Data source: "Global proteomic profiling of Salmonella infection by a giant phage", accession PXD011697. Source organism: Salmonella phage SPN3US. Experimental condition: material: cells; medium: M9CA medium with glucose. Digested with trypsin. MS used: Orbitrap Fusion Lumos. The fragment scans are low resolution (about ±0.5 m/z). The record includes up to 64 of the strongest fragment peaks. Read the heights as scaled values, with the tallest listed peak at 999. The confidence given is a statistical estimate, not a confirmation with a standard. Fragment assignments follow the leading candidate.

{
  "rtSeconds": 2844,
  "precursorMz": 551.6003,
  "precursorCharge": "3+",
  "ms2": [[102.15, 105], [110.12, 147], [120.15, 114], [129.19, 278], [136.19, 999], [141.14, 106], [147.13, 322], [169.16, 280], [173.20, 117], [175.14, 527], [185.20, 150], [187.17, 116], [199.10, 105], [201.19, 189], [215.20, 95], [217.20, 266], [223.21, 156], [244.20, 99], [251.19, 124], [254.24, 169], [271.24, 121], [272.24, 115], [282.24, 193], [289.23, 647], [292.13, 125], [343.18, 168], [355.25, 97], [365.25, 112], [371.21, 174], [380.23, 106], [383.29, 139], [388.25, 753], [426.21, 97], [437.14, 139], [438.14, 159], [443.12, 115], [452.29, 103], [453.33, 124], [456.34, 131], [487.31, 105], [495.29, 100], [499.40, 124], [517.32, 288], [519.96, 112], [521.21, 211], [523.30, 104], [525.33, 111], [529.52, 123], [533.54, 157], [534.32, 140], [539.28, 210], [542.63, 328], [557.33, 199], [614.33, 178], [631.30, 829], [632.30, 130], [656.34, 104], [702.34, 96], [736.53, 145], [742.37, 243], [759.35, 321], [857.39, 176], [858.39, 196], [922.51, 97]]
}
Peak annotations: y(3) +GGR at 289.23; y(4) +V at 388.25; y(5) +E at 517.32; y(6) +N at 631.30; y(7) +Q at 759.35; y(7)++ at 380.23; y(8) +Y at 922.51; b(4) at 343.18; b(5) +L at 456.34; b(6) +T at 557.33; y(4)-NH3 at 371.21; y(6)-NH3 at 614.33; y(7)-NH3 at 742.37; b(6)-H2O at 539.28; a(2) at 147.13; a(3) at 244.20; y(1) or b(2) at 175.14; immonium Y at 136.19; y(6) 13C at 632.30
Proposed sequence: SSPALTSSYQNEVGGR, 0.99
Modified residues: none | Chemical formula: C68H109N21O27 | Error: -0.7 ppm | Matched intensity: 50% | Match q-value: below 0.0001 | From protein: Putative tail sheath protein (SPN3US_0256, G5DEZ9) | Taxon: Salmonella phage | Precursor neutral mass: 1651.779 Da | Order taken from the database: S1-A4, G14-R16